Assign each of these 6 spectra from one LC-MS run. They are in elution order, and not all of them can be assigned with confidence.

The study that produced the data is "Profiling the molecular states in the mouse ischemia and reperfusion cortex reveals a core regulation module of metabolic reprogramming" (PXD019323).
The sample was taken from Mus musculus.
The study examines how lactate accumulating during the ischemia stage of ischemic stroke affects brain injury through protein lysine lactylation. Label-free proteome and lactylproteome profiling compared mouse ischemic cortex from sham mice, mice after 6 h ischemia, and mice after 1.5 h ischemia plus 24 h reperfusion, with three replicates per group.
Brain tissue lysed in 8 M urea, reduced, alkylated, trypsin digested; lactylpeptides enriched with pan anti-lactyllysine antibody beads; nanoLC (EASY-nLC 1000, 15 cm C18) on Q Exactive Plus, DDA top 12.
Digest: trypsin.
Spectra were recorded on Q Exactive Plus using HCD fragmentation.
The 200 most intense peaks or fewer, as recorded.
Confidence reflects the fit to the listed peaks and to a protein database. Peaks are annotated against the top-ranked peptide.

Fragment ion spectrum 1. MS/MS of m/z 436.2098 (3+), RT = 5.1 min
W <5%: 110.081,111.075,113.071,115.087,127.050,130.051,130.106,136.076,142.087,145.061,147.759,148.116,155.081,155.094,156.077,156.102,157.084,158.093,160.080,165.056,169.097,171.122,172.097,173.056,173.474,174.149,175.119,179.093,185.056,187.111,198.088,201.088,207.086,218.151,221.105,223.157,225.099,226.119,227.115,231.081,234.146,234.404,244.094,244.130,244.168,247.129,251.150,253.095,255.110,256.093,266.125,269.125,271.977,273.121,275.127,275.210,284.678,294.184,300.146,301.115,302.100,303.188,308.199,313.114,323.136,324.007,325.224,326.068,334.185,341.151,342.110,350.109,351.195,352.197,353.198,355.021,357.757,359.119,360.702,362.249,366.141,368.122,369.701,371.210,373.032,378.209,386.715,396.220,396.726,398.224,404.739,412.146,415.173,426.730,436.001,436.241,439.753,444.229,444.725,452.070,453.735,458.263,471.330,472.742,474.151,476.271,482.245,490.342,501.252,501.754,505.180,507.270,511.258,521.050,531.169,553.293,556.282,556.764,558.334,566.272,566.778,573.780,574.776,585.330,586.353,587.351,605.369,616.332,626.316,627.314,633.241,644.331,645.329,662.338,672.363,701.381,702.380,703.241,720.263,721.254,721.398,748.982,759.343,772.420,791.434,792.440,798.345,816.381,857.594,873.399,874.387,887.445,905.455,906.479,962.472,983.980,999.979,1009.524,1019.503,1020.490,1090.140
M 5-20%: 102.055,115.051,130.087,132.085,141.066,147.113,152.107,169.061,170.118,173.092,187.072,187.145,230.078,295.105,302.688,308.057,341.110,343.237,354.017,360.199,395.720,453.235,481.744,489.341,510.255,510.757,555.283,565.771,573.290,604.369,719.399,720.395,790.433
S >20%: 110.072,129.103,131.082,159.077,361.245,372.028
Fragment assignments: 147.113 is y1; 361.245 is y2; 489.341 is y3; 604.369 is y4; 302.688 is y4(2+); 719.399 is y5; 360.199 is y5(2+); 790.433 is y6; 395.720 is y6(2+); 905.455 is y7; 453.235 is y7(2+); 481.744 is y8(2+); 1019.503 is y9; 510.255 is y9(2+); 574.776 is y10(2+); 159.077 is b2; 129.103 is y1-18; 130.087 is y1-17; 343.237 is y2-18; 471.330 is y3-18; 586.353 is y4-18; 701.381 is y5-18; 351.195 is y5-18(2+); 772.420 is y6-18; 386.715 is y6-18(2+); 887.445 is y7-18; 444.229 is y7-18(2+); 444.725 is y7-17(2+); 472.742 is y8-18(2+); 501.252 is y9-18(2+); 565.771 is y10-18(2+); 141.066 is b2-18; 131.082 is a2; 115.051 is int GG; 145.061 is int GD-28; 169.061 is int EG-18; 173.056 is int GD; 173.092 is int AE-28; 187.072 is int EG; 201.088 is int AE; 230.078 is int GGD; 244.094 is int EGG; 244.130 is int DK; 301.115 is int GGDA; 302.100 is int DAD; 359.119 is int EGGD; 458.263 is int DKK[+86.0368]; 573.290 is int DDKK[+86.0368]; 102.055 is imm(E); 130.106 is y1-18 13C; 132.085 is a2 13C; 148.116 is y1 13C; 160.080 is b2 13C; 231.081 is int GGD 13C; 303.188 is y4(2+) 13C; 360.702 is y5(2+) 13C; 362.249 is y2 13C; 396.220 is y6(2+) 13C; 396.726 is y6(2+) 13C2; 453.735 is y7(2+) 13C; 482.245 is y8(2+) 13C; 490.342 is y3 13C; 501.754 is y9-18(2+) 13C; 510.757 is y9(2+) 13C; 511.258 is y9(2+) 13C2; 566.272 is y10-18(2+) 13C; 566.778 is y10-18(2+) 13C2; 587.351 is y4-18 13C; 605.369 is y4 13C; 702.380 is y5-18 13C; 791.434 is y6 13C; 792.440 is y6 13C2
Top candidate: SAEGGDADDKK[+86.0368]K (prob. 80%); alternatively SAEGGDADDK[+86.0368]KK (prob. 5%)
The doubt is over which residue is modified.
Measured neutral mass: 1305.608 Da

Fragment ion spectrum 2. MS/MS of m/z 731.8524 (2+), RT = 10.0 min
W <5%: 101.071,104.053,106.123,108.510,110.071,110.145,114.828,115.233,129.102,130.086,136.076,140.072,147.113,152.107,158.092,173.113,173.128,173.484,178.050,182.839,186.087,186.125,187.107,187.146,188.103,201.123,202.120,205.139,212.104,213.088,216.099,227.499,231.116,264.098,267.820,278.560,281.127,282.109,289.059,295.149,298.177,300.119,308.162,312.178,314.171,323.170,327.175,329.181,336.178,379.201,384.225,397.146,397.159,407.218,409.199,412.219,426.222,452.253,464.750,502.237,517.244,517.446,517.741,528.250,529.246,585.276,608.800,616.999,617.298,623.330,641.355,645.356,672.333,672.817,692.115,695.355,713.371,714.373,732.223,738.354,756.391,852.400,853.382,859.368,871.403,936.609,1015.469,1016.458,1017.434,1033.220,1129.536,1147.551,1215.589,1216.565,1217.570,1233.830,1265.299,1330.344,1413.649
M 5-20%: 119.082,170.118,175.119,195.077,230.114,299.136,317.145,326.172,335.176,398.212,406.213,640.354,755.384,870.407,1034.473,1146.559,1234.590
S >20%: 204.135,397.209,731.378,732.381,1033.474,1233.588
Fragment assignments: 175.119 is y1; 312.178 is y2; 426.222 is y3; 640.354 is y4; 755.384 is y5; 870.407 is y6; 1033.474 is y7; 517.244 is y7(2+); 1146.559 is y8; 1233.588 is y9; 617.298 is y9(2+); 230.114 is b2; 317.145 is b3; 158.092 is y1-17; 295.149 is y2-17; 409.199 is y3-17; 623.330 is y4-17; 738.354 is y5-17; 852.400 is y6-18; 853.382 is y6-17; 1015.469 is y7-18; 1129.536 is y8-17; 1215.589 is y9-18; 1216.565 is y9-17; 672.817 is y10-17(2+); 212.104 is b2-18; 213.088 is b2-17; 299.136 is b3-18; 300.119 is b3-17; 412.219 is b4-18; 202.120 is a2; 173.128 is int SI-28; 188.103 is int QS-28; 201.123 is int SI; 216.099 is int QS; 329.181 is int K[+86.0368]N; 101.071 is imm(Q); 110.071 is imm(H); 136.076 is imm(Y); 231.116 is b2 13C; 517.741 is y7(2+) 13C; 641.355 is y4 13C; 756.391 is y5 13C; 871.403 is y6 13C; 1034.473 is y7 13C; 1217.570 is y9-17 13C; 1234.590 is y9 13C
Top candidate: TQSIYDDK[+86.0368]NHR (prob. 90%)
Monoisotopic mass: 1461.6848 Da | Share of listed intensity explained: 34% | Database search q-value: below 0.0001 | Measured neutral mass: 1461.690 Da

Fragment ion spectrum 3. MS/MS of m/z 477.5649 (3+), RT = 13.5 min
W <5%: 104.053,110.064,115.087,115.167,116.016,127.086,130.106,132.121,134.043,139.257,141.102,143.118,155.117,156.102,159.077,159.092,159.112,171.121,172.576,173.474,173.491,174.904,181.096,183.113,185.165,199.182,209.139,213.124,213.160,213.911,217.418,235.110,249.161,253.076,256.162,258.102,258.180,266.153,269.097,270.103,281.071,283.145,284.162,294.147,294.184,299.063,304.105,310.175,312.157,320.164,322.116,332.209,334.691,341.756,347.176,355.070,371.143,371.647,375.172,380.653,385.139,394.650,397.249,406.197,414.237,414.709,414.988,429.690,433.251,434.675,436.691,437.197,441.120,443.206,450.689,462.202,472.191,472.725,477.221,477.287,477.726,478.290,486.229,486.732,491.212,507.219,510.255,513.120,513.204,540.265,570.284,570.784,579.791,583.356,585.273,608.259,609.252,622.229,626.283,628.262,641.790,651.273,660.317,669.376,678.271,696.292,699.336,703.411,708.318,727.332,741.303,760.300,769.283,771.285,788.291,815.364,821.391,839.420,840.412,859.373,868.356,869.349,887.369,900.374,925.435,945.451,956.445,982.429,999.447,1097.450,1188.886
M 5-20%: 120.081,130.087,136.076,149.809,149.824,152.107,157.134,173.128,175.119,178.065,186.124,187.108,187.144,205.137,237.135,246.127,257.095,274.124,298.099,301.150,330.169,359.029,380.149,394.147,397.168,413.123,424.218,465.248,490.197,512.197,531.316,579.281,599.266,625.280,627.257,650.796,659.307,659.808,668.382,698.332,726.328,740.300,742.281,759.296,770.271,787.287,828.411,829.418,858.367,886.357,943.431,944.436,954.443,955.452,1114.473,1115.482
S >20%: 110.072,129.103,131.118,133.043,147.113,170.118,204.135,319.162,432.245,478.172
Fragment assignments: 147.113 is y1; 204.135 is y2; 319.162 is y3; 432.245 is y4; 531.316 is y5; 668.382 is y6; 334.691 is y6(2+); 828.411 is y7; 414.709 is y7(2+); 943.431 is y8; 579.281 is y9(2+); 659.307 is y10(2+); 274.124 is b2; 900.374 is b6; 450.689 is b6(2+); 999.447 is b7; 129.103 is y1-18; 130.087 is y1-17; 186.124 is y2-18; 187.108 is y2-17; 301.150 is y3-18; 414.237 is y4-18; 406.197 is y7-17(2+); 925.435 is y8-18; 570.284 is y9-18(2+); 650.796 is y10-17(2+); 585.273 is b4-18; 982.429 is b7-17; 491.212 is b7-18(2+); 246.127 is a2; 397.168 is int C[+57.0215]HV; 413.123 is int DC[+57.0215]H; 465.248 is int HVID; 490.197 is int C[+57.0215]K[+86.0368]D; 512.197 is int DC[+57.0215]HV; 627.257 is int K[+86.0368]DC[+57.0215]H; 110.072 is imm(H); 133.043 is imm(C(cam)); 130.106 is y1-18 13C; 205.137 is y2 13C; 320.164 is y3 13C; 433.251 is y4 13C; 513.204 is int DC[+57.0215]HV 13C; 570.784 is y9-18(2+) 13C; 628.262 is int K[+86.0368]DC[+57.0215]H 13C; 659.808 is y10(2+) 13C; 829.418 is y7 13C; 944.436 is y8 13C
Top candidate: LC[+57.0215]K[+86.0368]DC[+57.0215]HVIDGK (prob. 90%)
Monoisotopic mass: 1429.6694 Da | Share of listed intensity explained: 46% | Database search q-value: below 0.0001 | Measured neutral mass: 1429.673 Da

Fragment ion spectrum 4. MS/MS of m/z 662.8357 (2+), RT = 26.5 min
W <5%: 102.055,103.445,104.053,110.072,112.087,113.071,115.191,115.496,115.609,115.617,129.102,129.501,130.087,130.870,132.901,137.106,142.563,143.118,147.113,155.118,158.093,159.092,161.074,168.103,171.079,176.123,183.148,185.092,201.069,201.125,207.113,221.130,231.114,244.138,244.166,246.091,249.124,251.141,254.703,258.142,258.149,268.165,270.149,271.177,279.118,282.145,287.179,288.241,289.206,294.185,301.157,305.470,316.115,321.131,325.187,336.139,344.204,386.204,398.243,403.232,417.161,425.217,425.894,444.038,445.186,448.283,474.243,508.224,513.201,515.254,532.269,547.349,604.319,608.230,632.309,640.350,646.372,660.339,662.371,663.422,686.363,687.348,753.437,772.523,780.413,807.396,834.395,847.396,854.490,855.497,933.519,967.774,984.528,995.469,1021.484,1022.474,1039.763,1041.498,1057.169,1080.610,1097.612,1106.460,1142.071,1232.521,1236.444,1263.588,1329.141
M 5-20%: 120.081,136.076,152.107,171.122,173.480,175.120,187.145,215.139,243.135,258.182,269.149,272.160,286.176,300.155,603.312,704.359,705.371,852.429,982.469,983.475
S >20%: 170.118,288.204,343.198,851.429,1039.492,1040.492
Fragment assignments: 175.120 is y1; 288.204 is y2; 403.232 is y3; 532.269 is y4; 603.312 is y5; 704.359 is y6; 851.429 is y7; 982.469 is y8; 1039.492 is y9; 286.176 is b2; 343.198 is b3; 474.243 is b4; 158.093 is y1-17; 271.177 is y2-17; 386.204 is y3-17; 834.395 is y7-17; 1021.484 is y9-18; 268.165 is b2-18; 269.149 is b2-17; 325.187 is b3-18; 258.182 is a2; 221.130 is int FT-28; 231.114 is int FT-18; 244.166 is int K[+86.0368]G-28; 249.124 is int FT; 272.160 is int K[+86.0368]G; 279.118 is int MF; 316.115 is int AED; 336.139 is int GMF; 417.161 is int TAED; 102.055 is imm(E); 104.053 is imm(M); 112.087 is imm(R-17); 120.081 is imm(F); 176.123 is y1 13C; 287.179 is b2 13C; 289.206 is y2 13C; 344.204 is b3 13C; 604.319 is y5 13C; 852.429 is y7 13C; 983.475 is y8 13C; 1040.492 is y9 13C; 1041.498 is y9 13C2
Top candidate: AK[+86.0368]GMFTAEDLR (prob. 90%)
Monoisotopic mass: 1323.6493 Da | Share of listed intensity explained: 62% | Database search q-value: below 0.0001 | Measured neutral mass: 1323.657 Da

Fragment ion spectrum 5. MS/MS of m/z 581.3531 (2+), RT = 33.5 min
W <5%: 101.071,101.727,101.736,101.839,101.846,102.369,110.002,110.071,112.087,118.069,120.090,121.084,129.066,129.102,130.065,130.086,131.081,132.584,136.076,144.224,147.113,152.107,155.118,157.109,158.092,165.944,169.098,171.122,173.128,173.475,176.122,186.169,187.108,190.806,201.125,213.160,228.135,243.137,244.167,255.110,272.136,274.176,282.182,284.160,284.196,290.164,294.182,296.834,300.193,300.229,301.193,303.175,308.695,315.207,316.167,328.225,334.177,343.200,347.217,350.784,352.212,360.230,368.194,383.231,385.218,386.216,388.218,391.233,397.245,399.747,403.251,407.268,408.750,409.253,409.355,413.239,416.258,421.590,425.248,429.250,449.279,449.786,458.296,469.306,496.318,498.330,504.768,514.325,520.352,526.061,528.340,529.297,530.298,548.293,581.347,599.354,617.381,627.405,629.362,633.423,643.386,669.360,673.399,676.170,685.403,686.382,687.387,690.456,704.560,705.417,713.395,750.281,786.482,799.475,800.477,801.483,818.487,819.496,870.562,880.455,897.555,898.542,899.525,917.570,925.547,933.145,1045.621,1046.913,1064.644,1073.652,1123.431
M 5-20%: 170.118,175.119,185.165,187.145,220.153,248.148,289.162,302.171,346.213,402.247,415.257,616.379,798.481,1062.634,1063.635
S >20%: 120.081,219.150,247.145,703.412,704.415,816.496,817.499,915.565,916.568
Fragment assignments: 175.119 is y1; 289.162 is y2; 402.247 is y3; 616.379 is y4; 308.695 is y4(2+); 703.412 is y5; 352.212 is y5(2+); 816.496 is y6; 408.750 is y6(2+); 915.565 is y7; 1062.634 is y8; 247.145 is b2; 346.213 is b3; 157.109 is y1-18; 158.092 is y1-17; 272.136 is y2-17; 385.218 is y3-17; 599.354 is y4-17; 685.403 is y5-18; 686.382 is y5-17; 798.481 is y6-18; 399.747 is y6-18(2+); 897.555 is y7-18; 898.542 is y7-17; 449.279 is y7-18(2+); 219.150 is a2; 173.128 is int LS-28; 185.165 is int VL-28; 201.125 is int LS; 213.160 is int VL; 228.135 is int LN; 274.176 is int SK[+86.0368]-28; 282.182 is int VLS-18; 284.160 is int SK[+86.0368]-18; 300.193 is int VLS; 300.229 is int K[+86.0368]L-28; 302.171 is int SK[+86.0368]; 328.225 is int K[+86.0368]L; 360.230 is int FVL; 397.245 is int LSK[+86.0368]-18; 415.257 is int LSK[+86.0368]; 514.325 is int VLSK[+86.0368]; 528.340 is int LSK[+86.0368]L; 529.297 is int SK[+86.0368]LN; 112.087 is imm(R-17); 120.081 is imm(F); 121.084 is imm(F) 13C; 176.122 is y1 13C; 186.169 is int VL-28 13C; 220.153 is a2 13C; 248.148 is b2 13C; 290.164 is y2 13C; 303.175 is int SK[+86.0368] 13C; 347.217 is b3 13C; 403.251 is y3 13C; 409.253 is y6(2+) 13C; 416.258 is int LSK[+86.0368] 13C; 617.381 is y4 13C; 687.387 is y5-17 13C; 704.415 is y5 13C; 705.417 is y5 13C2; 817.499 is y6 13C; 916.568 is y7 13C; 917.570 is y7 13C2; 1063.635 is y8 13C; 1064.644 is y8 13C2
Top candidate: VFVLSK[+86.0368]LNR (prob. 90%)
Monoisotopic mass: 1160.6917 Da | Share of listed intensity explained: 90% | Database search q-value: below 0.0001 | Measured neutral mass: 1160.692 Da

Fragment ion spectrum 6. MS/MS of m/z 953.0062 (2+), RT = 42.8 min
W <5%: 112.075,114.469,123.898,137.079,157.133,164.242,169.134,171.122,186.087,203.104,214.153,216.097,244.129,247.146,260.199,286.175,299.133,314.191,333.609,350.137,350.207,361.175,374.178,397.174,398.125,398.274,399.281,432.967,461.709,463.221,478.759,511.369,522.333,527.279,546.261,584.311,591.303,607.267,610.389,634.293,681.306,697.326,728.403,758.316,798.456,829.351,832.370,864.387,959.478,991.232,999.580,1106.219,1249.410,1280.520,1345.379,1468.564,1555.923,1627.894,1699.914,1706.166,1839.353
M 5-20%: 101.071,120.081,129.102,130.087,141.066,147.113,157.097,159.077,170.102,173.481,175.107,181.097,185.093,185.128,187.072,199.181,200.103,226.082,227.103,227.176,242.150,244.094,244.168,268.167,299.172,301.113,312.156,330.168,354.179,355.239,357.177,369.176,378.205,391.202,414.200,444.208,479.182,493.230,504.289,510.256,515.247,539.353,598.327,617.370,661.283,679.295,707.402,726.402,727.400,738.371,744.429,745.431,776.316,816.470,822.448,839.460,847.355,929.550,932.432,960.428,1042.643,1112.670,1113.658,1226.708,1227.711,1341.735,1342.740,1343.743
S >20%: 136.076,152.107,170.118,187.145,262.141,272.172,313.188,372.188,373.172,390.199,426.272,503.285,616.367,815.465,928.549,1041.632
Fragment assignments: 147.113 is y1; 262.141 is y2; 390.199 is y3; 503.285 is y4; 616.367 is y5; 744.429 is y6; 815.465 is y7; 928.549 is y8; 1041.632 is y9; 1112.670 is y10; 1226.708 is y11; 1341.735 is y12; 187.072 is b2; 350.137 is b3; 679.295 is b5; 129.102 is y1-18; 130.087 is y1-17; 244.129 is y2-18; 372.188 is y3-18; 373.172 is y3-17; 727.400 is y6-17; 546.261 is b4-18; 661.283 is b5-18; 776.316 is b6-17; 847.355 is b7-17; 960.428 is b8-17; 159.077 is a2; 157.133 is int AL-28; 185.128 is int AL; 186.087 is int NA; 199.181 is int LL-28; 200.103 is int AQ; 214.153 is int QL-28; 216.097 is int QD-28; 227.176 is int LL; 242.150 is int QL; 244.094 is int QD; 299.172 is int NAL; 301.113 is int DNA; 313.188 is int LAQ; 330.168 is int K[+86.0368]D; 350.207 is int YK[+86.0368]-28; 357.177 is int IQD; 378.205 is int YK[+86.0368]; 414.200 is int DNAL; 426.272 is int LLAQ; 444.208 is int K[+86.0368]DN; 493.230 is int YK[+86.0368]D; 515.247 is int K[+86.0368]DNA; 101.071 is imm(Q); 136.076 is imm(Y); 137.079 is imm(Y) 13C; 314.191 is int LAQ 13C; 374.178 is y3-17 13C; 391.202 is y3 13C; 504.289 is y4 13C; 617.370 is y5 13C; 728.403 is y6-17 13C; 745.431 is y6 13C; 816.470 is y7 13C; 929.550 is y8 13C; 1042.643 is y9 13C; 1227.711 is y11 13C; 1342.740 is y12 13C; 1343.743 is y12 13C2
Top candidate: GEYK[+86.0368]DNALLAQLIQDK (prob. 90%)
Monoisotopic mass: 1903.9891 Da | Share of listed intensity explained: 62% | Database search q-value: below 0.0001 | Measured neutral mass: 1903.998 Da